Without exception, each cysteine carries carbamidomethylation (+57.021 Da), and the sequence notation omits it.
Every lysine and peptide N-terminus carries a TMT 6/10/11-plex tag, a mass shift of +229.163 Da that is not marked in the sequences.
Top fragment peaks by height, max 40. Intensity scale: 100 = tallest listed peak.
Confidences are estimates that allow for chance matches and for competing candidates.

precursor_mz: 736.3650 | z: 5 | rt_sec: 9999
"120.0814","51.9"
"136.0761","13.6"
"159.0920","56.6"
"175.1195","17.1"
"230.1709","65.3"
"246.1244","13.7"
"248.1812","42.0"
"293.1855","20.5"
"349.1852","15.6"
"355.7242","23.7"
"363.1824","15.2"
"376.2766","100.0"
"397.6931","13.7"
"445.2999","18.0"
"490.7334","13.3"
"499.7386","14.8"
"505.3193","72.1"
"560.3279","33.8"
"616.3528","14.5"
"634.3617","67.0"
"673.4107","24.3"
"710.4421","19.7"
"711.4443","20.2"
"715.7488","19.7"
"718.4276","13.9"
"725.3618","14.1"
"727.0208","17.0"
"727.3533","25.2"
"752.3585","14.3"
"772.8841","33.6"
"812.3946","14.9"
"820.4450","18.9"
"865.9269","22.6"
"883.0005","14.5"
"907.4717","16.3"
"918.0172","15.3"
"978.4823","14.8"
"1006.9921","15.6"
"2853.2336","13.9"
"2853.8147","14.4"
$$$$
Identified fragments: 376.2766 y1 | 505.3193 y2 | 634.3617 y3 | 820.4450 y4 | 907.4717 y5 | 725.3618 b4 | 363.1824 b4 2+ | 812.3946 b5 | 499.7386 b6 2+ | 772.8841 b11 2+ | 865.9269 b12 2+ | 978.4823 b14 2+ | 1006.9921 b15 2+ | 616.3528 y3-H2O | 397.6931 b5-H2O 2+ | 490.7334 b6-H2O 2+ | 120.0814 imm(F) | 159.0920 imm(W) | 230.1709 tag ion
Candidates:
  DGWHSWPIAHQWPQGPSAVDAAFSWEEK, 0.90
Modifications: only the fixed ones; Chemical formula: C166[13C]8H239N41[15N]2O46; Precursor mass error: -0.2 ppm; Share of listed intensity explained: 61%; Bond coverage: 12 of 27; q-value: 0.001; Protein match: Hemopexin (HPX, P02790); Measured neutral mass: 3676.789 Da; Residues whose order the peaks leave open: D1-H4, P7-Q11, P13-Q14, P16-F23

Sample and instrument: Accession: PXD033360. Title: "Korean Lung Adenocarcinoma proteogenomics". Material from Homo sapiens was analysed. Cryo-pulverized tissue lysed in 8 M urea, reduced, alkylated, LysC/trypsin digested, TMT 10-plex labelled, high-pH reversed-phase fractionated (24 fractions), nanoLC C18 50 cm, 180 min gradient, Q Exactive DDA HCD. Recorded for this sample: material: lung tissue; clinical group: never-smoker lung adenocarcinoma without EGFR or ALK alteration; extract: tryptic peptides, high-pH reversed-phase fraction, global proteome; fraction: 22. Digest: trypsin. MS/MS on Q Exactive, fragmentation by HCD.